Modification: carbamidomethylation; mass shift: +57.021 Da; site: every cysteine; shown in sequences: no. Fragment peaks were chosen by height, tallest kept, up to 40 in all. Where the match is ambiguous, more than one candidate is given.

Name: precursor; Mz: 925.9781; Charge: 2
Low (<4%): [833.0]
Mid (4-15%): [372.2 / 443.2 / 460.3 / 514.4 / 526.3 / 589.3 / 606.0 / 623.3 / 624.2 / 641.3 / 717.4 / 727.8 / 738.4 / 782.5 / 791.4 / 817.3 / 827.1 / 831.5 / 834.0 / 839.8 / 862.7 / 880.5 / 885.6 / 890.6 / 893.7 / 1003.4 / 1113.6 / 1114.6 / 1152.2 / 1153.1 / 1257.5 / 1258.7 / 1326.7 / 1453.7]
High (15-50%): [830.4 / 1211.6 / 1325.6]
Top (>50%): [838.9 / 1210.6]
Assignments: y(4) (460.3), y(5) (589.3), y(6) (717.4), y(7) (830.4), y(10) (1113.6), y(11) (1210.6), y(11)++ (606.0), y(12) (1325.6), y(13) (1453.7), y(14)++ (791.4), y(15)++ (827.1), b(5) (526.3), b(6) (641.3), b(7) (738.4), y(4)-NH3 (443.2), b(6)-H2O (623.3), b(8)-H2O (817.3), b(10)-H2O (1003.4), y(7) iso1 (831.5), y(10) iso1 (1114.6), y(11) iso1 (1211.6), y(12) iso1 (1326.7)
Putative IDs:
1. (fo)-VAAQQDPPSVLQEELAK 75%
Precursor neutral mass: 1849.942 Da

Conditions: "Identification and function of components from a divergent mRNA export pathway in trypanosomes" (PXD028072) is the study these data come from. Sample: Trypanosoma cruzi Dm28c. Sample details: strain: Dm28c; treatment: pull-down bait TcSub2. Protein cleavage by trypsin. Note that the instrument was LTQ Orbitrap XL ETD. Expect fragment mass errors of up to 0.5 m/z.